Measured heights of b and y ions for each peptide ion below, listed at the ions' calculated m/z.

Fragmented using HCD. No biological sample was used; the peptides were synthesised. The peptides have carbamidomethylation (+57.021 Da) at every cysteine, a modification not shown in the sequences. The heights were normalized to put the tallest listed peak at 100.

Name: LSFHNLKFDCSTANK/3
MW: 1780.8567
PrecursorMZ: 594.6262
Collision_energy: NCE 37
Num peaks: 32
147.113 78 y1
201.123 48 b2
261.156 97 y2
332.193 53 y3
340.655 3 y6++
420.740 2 b7++
433.241 37 y4
471.703 2 y8++
485.251 30 b4
494.274 4 b8++
520.273 47 y5
535.750 20 y9++
551.788 11 b9++
592.292 5 y10++
599.294 100 b5
631.803 9 b10++
649.314 21 y11++
680.303 75 y6
712.378 52 b6
717.843 39 y12++
791.378 12 y13++
795.330 63 y7
818.383 3 b14++
834.894 19 y14++
840.473 6 b7
942.399 64 y8
987.541 3 b8
1070.494 31 y9
1102.568 4 b9
1183.578 14 y10
1262.599 2 b10
1297.620 19 y11

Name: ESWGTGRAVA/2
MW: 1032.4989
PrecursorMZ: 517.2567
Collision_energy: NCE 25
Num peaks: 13
189.123 7 y2
217.082 16 b2
403.161 3 b3
409.219 39 y8++
423.199 12 b8++
452.735 6 y9++
460.183 3 b4
472.733 11 b9++
473.283 57 y5
574.331 36 y6
631.352 100 y7
817.432 30 y8
845.390 13 b8

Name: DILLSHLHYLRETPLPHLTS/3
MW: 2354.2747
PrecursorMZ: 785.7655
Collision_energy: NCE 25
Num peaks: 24
106.050 3 y1
207.098 5 y2
229.118 18 b2
320.182 5 y3
342.202 21 b3
455.286 4 b4
457.241 3 y4
554.293 20 y5
603.338 2 b10++
679.377 100 b6
681.388 5 b11++
713.888 3 y12++
764.430 6 y7
782.418 14 y13++
792.461 5 b7
796.433 10 b13++
838.960 7 y14++
901.502 48 b15++
907.489 12 y15++
950.028 7 b16++
951.005 30 y16++
1007.547 13 y17++
1018.557 19 b17++
1064.089 11 y18++

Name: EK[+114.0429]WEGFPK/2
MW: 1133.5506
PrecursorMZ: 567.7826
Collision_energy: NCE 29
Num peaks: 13
147.113 11 y1
244.166 100 y2
372.188 11 b2
391.234 7 y3
448.255 38 y4
503.261 9 y7++
558.267 8 b3
577.298 28 y5
687.310 3 b4
744.331 3 b5
763.377 85 y6
891.400 8 b6
1005.515 2 y7

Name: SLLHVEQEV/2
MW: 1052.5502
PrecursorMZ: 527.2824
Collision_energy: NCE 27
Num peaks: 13
118.086 100 y1
201.123 25 b2
247.129 10 y2
340.192 2 b6++
375.187 3 y3
404.222 17 b7++
451.266 15 b4
468.743 24 b8++
550.335 20 b5
679.377 36 b6
807.436 59 b7
853.441 6 y7
936.479 75 b8

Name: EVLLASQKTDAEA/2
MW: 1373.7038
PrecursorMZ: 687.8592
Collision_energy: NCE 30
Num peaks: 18
219.098 7 y2
229.118 92 b2
290.135 3 y3
342.202 90 b3
455.286 17 b4
517.262 3 y10++
526.324 12 b5
543.295 3 b10++
573.804 2 y11++
634.304 26 y6
762.363 13 y7
849.395 71 y8
920.432 100 y9
970.557 5 b9
1033.516 49 y10
1085.584 10 b10
1146.600 26 y11
1156.621 14 b11

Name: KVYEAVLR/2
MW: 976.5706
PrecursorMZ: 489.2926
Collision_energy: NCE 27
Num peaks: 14
175.119 5 y1
228.171 10 b2
288.203 2 y2
375.711 1 y6++
387.271 3 y3
391.234 3 b3
458.309 13 y4
520.277 2 b4
587.351 16 y5
591.314 1 b5
690.382 2 b6
750.414 100 y6
803.466 1 b7
849.483 43 y7

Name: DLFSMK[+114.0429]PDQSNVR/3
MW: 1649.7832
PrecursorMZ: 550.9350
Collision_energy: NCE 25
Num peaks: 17
175.119 3 y1
229.118 42 b2
274.187 1 y2
376.187 9 b3
388.230 4 y3
408.204 29 y7++
463.219 7 b4
475.262 14 y4
529.273 42 y8++
594.793 26 y9++
603.321 14 y5
638.309 45 y10++
711.843 95 y11++
718.348 8 y6
815.401 100 y7
836.397 5 b6
1057.538 5 y8

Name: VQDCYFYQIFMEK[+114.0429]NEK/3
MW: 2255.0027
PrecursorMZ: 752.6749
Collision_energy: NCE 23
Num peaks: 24
147.113 10 y1
228.134 47 b2
343.161 8 b3
390.198 9 y3
520.247 16 y7++
576.790 5 y8++
632.336 11 y4
640.819 4 y9++
666.255 6 b5
722.350 13 y10++
761.379 21 y5
795.885 6 y11++
813.324 17 b6
877.416 9 y12++
892.419 29 y6
957.432 12 y13++
976.387 8 b7
1014.945 100 y14++
1039.488 50 y7
1078.974 5 y15++
1104.446 19 b8
1152.572 20 y8
1217.530 11 b9
1280.630 5 y9

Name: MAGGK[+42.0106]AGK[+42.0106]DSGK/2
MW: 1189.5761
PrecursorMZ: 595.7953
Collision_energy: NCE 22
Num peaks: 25
147.113 4 y1
203.085 40 b2
204.134 7 y2
260.106 11 b3
291.166 19 y3
317.128 6 b4
406.193 16 y4
437.735 2 y8++
466.246 6 y9++
487.233 46 b5
494.757 100 y10++
530.275 50 y11++
558.270 33 b6
576.299 8 y5
615.292 5 b7
633.320 73 y6
704.357 88 y7
785.397 10 b8
874.463 13 y8
900.424 14 b9
931.484 13 y9
987.456 5 b10
988.506 71 y10
1044.478 4 b11
1059.543 17 y11

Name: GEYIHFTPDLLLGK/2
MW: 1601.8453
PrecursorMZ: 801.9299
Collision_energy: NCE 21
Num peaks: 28
147.113 7 y1
187.071 2 b2
204.134 40 y2
317.218 28 y3
350.135 48 b3
430.302 9 y4
463.219 17 b4
543.386 24 y5
570.824 100 y10++
587.282 7 b10++
600.278 56 b5
627.366 27 y11++
643.824 12 b11++
700.366 5 b12++
708.898 37 y12++
747.346 46 b6
755.466 31 y7
773.419 3 y13++
848.394 24 b7
856.514 44 y8
1003.582 43 y9
1060.473 12 b9
1140.641 34 y10
1173.557 7 b10
1253.725 2 y11
1286.642 14 b11
1399.726 15 b12
1456.747 3 b13

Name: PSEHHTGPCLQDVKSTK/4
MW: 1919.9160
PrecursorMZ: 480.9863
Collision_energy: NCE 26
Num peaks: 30
147.113 16 y1
185.092 11 b2
281.682 89 y5++
294.630 16 b5++
314.135 5 b3
335.193 21 y3
345.154 16 b6++
373.664 11 b7++
392.541 5 y10+++
403.224 5 y7++
445.231 11 y12+++
451.194 21 b4
463.287 26 y4
490.917 26 y13+++
502.206 63 b9++
536.603 21 y14+++
558.748 32 b10++
562.356 11 y5
579.618 11 y15+++
588.253 11 b5
588.308 37 y10++
608.628 100 y16+++
616.819 47 y11++
622.777 5 b11++
667.343 37 y12++
677.383 47 y6
680.291 68 b12++
735.872 11 y13++
805.441 21 y7
918.525 5 y8